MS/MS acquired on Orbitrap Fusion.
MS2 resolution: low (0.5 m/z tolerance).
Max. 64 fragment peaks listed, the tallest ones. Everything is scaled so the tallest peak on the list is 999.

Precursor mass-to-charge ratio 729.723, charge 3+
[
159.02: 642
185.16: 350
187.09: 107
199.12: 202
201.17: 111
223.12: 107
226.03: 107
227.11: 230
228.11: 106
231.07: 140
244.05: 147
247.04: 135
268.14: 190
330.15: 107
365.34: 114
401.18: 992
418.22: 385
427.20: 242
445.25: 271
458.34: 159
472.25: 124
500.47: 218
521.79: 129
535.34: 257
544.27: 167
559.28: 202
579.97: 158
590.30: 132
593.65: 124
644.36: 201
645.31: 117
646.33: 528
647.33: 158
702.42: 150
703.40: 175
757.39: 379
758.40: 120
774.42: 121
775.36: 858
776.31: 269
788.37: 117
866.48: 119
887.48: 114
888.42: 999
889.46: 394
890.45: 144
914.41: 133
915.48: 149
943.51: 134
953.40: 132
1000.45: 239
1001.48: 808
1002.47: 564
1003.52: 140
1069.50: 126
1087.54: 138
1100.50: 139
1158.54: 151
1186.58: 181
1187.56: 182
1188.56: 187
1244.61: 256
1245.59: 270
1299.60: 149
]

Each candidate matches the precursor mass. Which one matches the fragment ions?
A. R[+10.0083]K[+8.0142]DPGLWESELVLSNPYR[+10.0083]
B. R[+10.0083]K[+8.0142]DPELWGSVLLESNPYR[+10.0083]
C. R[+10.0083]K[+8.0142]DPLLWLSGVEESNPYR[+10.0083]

Choice B, R[+10.0083]K[+8.0142]DPELWGSVLLESNPYR[+10.0083]. Looking at matched b and y ions, we get 13 for A, 23 for B and 9 for C.

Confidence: confident, 99%
Annotated peaks:
888.42	y7
401.18	b3-NH3
775.36	y6
1001.48	y8
159.02	Imm-W
1002.47	y8+i
646.33	y5
889.46	y7+i
418.22	b3
757.39	b6
185.16	y1
445.25	y3
776.31	y6+i
535.34	b9-H2O^2
1244.61	y11
427.20	y3-H2O
1000.45	b8
559.28	y4
644.36	b5
1187.56	y10
1186.58	b10
544.27	b9^2
647.33	y5+i
1299.60	b11
915.48	a7
1100.50	y9
1087.54	b9
943.51	b7
1069.50	b9-H2O
472.25	b7^2
758.40	b6+i
223.12	y3^2
330.15	y2-H2O